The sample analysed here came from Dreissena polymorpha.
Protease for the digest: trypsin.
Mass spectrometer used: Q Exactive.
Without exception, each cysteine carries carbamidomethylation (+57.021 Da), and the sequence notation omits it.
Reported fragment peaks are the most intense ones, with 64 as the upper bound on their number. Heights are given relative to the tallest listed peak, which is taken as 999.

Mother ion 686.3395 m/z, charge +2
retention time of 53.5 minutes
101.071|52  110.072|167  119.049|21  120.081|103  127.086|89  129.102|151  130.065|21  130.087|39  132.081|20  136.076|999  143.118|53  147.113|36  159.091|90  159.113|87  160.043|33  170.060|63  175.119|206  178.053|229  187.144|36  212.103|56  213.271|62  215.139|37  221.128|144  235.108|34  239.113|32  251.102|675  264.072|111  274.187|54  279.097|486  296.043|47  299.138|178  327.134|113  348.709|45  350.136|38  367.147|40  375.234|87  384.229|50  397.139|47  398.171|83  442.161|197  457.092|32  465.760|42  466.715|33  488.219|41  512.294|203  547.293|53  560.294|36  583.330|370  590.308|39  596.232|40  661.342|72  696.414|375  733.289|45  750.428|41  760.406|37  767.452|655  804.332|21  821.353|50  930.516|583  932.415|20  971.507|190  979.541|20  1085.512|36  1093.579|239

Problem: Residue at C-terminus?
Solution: R, arginine.

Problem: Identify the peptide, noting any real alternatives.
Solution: DYYYALAHTVR, 99%

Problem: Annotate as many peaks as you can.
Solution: immonium H (110.072) | immonium Y (136.076) | y1 (175.119) | YA internal (235.108) | HT internal (239.113) | a2 (251.102) | y2 (274.187) | b2 (279.097) | YY-CO internal (299.138) | YY internal (327.134) | y6++ (348.709) | y3 (375.234) | y7++ (384.229) | YYA internal (398.171) | b3 (442.161) | y8++ (465.760) | y4 (512.294) | y9++ (547.293) | y5 (583.330) | y6 (696.414) | y7-NH3 (750.428) | y7 (767.452) | y8 (930.516) | y9 (1093.579)

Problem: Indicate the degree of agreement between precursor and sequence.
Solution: Compared with the calculated m/z (686.3382), the error amounts to +1.9 ppm.

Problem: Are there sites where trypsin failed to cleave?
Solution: No, none.

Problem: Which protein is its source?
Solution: Alpha-1,4 glucan phosphorylase (DPMN_089212, A0A9D4KVJ3), residues 54 to 64 (not unique: other genes encoding it, 1).

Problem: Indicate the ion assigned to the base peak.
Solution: m/z 136.076 is due to immonium Y, that is, the immonium ion of tyrosine.